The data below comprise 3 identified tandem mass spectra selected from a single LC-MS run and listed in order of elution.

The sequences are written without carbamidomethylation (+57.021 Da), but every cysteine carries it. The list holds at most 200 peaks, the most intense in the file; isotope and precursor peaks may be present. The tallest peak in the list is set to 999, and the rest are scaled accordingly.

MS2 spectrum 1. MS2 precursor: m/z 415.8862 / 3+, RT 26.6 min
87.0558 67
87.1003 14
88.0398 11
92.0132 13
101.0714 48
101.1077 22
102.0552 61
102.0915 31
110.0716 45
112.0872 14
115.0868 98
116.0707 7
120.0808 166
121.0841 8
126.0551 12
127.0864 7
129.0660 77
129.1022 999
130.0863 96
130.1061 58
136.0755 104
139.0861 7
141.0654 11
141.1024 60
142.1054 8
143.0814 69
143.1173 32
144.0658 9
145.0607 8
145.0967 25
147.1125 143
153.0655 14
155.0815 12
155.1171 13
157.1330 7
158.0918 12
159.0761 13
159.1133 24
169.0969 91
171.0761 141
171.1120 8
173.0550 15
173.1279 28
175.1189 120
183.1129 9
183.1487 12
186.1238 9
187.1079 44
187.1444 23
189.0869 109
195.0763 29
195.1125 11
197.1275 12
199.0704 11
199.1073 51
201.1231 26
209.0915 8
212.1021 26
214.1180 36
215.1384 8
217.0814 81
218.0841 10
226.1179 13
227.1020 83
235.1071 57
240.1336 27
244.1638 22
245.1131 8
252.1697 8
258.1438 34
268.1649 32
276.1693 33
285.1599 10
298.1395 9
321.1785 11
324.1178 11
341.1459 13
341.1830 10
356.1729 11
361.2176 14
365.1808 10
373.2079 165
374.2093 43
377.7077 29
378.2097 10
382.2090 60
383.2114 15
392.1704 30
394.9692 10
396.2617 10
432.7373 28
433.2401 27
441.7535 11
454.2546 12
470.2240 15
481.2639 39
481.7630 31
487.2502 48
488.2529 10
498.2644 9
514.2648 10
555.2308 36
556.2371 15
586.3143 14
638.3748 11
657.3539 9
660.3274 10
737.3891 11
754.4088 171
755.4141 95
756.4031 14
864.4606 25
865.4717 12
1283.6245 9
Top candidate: TDFKPAVNPEK
Estimated confidence: secure, 99%
Not ruled out: n/a
Chemical formula: C56H88N14O18
Protein: Calnexin (PANT1444_LOCUS12933, A0A7S0EX73)
Location: 220-230
Precursor neutral mass: 1244.637 Da
Order taken from the database: T1-D2, P9-E10
Interpreted peaks: 87.0558 = Imm-N; 88.0398 = Imm-D; 101.1077 = Imm-K; 102.0552 = Imm-E; 120.0808 = Imm-F; 121.0841 = Imm-F 13C; 129.1022 = y1-H2O; 130.0863 = y1-NH3; 130.1061 = y1-H2O 13C; 147.1125 = y1; 187.1079 = y3++; 189.0869 = a2; 199.0704 = b2-H2O; 217.0814 = b2; 218.0841 = b2 13C; 258.1438 = y2-H2O; 268.1649 = int PAV; 341.1459 = int NPE; 373.2079 = y3; 374.2093 = y3 13C; 377.7077 = y7++; 378.2097 = y7++ 13C; 382.2090 = int PAVN; 383.2114 = int PAVN 13C; 396.2617 = int KPAV; 441.7535 = y8++; 470.2240 = y4-NH3; 487.2502 = y4; 488.2529 = int DFKP; 586.3143 = y5; 657.3539 = y6; 660.3274 = b6; 754.4088 = y7; 755.4141 = y7 13C

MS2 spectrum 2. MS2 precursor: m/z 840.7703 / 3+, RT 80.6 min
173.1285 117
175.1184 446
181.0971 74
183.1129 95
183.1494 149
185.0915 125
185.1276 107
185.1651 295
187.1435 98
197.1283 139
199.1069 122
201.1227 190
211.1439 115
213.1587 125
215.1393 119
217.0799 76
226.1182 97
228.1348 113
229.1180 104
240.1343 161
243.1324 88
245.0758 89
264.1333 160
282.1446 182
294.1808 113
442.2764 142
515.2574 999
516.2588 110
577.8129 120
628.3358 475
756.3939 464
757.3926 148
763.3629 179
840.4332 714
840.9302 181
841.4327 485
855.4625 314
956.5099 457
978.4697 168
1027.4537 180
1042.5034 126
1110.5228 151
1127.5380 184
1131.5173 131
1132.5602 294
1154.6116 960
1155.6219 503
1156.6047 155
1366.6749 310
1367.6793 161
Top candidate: LTFIEKDGIDYAPTTVQLPGGER
Estimated confidence: probable, 90%
Not ruled out: n/a
Chemical formula: C113H178N28O37
Protein: Uncharacterized protein (PANT1444_LOCUS10839, A0A7S0EMT2)
Location: 170-192
Precursor neutral mass: 2519.289 Da
Order taken from the database: L1-T2, F3-A12, P13-T14, P19-G20, G21-E22
Interpreted peaks: 173.1285 = int TV-CO; 175.1184 = y1; 181.0971 = y3++; 183.1129 = int TV-H2O; 183.1494 = int LP-CO; 187.1435 = a2; 197.1283 = b2-H2O; 199.1069 = int PT; 201.1227 = int TV; 211.1439 = int LP; 215.1393 = b2; 228.1348 = int VQ; 229.1180 = int ID; 243.1324 = int IE; 515.2574 = y5; 516.2588 = y5 13C; 577.8129 = y11++; 628.3358 = y6; 756.3939 = y7; 757.3926 = y7 13C; 855.4625 = y8; 956.5099 = y9; 1154.6116 = y11; 1155.6219 = y11 13C; 1366.6749 = b12; 1367.6793 = b12 13C

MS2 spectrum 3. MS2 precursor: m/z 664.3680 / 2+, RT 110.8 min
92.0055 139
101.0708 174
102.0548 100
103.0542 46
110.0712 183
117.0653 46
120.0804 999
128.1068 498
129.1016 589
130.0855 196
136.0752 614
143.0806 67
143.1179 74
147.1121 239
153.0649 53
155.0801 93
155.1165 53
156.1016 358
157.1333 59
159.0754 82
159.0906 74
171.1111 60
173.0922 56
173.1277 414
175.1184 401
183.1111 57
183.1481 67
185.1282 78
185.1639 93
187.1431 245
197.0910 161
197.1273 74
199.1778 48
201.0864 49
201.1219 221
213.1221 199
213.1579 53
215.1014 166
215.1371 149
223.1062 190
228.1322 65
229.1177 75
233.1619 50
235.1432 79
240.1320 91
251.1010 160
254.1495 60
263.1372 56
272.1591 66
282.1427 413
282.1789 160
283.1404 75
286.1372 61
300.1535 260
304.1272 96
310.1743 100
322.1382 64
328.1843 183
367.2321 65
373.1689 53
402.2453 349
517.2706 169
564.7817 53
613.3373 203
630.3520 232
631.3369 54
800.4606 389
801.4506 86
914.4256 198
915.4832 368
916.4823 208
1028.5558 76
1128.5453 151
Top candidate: (ac)-IGSIDGLLDNLR
Estimated confidence: probable, 90%
Not ruled out: n/a
Chemical formula: C57H98N16O20
Protein: Protein translocase subunit SecA (PANT1444_LOCUS21995, A0A7S0NGF1)
Location: 2-13
Precursor neutral mass: 1326.721 Da
Order taken from the database: G6-L7, N10-L11
Interpreted peaks: 128.1068 = a1; 156.1016 = b1; 175.1184 = y1; 185.1282 = a2; 213.1221 = b2; 272.1591 = a3; 282.1427 = b3-H2O; 286.1372 = int IDG; 300.1535 = b3; 373.1689 = int GSID; 402.2453 = y3; 517.2706 = y4; 613.3373 = y5-NH3; 630.3520 = y5; 800.4606 = y7; 915.4832 = y8; 916.4823 = y8 13C; 1028.5558 = y9

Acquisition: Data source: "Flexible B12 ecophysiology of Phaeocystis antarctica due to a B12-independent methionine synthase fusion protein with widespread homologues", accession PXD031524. Organism of origin: Phaeocystis antarctica. Proteins were subjected to digestion with trypsin. Instrument for these spectra: Q Exactive.